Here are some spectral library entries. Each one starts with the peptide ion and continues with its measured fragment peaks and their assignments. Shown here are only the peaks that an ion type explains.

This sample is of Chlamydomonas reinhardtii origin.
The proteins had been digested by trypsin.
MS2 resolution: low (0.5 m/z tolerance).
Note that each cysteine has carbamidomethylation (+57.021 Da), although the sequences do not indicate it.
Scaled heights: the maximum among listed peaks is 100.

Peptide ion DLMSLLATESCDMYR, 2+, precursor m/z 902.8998
584.20/22 <y4>;
673.40/33 <b6>;
744.28/85 <y5>;
745.31/25 <y5 M+1>;
789.02/19 <y13^2>;
831.33/96 <y6>;
832.31/29 <y6 M+1>;
845.35/36 <b8>;
846.43/17 <b8 M+1>;
956.51/47 <b9-H2O>;
960.41/62 <y7>;
961.28/17 <y7 M+1>;
974.44/18 <b9>;
1061.45/100 <y8>;
1062.46/44 <y8 M+1>;
1114.44/22 <y9-H2O>;
1115.38/25 <y9-NH3>;
1132.40/78 <y9>;
1133.47/40 <y9 M+1>;
1245.51/33 <y10>;
1246.51/24 <y10 M+1>
How sure: 99%

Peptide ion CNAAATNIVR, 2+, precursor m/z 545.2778
274.21/6 <y2>;
275.06/14 <b2>;
346.16/23 <b3>;
400.14/5 <b4-NH3>;
417.18/14 <b4>;
471.13/7 <b5-NH3>;
488.21/9 <b5>;
501.36/9 <y4>;
536.52/100 <p-H2O^2>;
572.21/6 <b6-NH3>;
602.41/25 <y5>;
603.43/10 <y5 M+1>;
673.43/35 <y6>;
674.42/17 <y6 M+1>;
744.49/31 <y7>;
745.47/15 <y7 M+1>;
815.48/20 <y8>
How sure: 99%

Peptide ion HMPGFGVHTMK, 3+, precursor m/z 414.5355
269.13/34 <b2>;
336.80/11 <y6^2>;
487.43/100 <y9^2>;
516.25/14 <y4>;
552.73/11 <y10^2>;
627.28/11 <b6>
How sure: 99%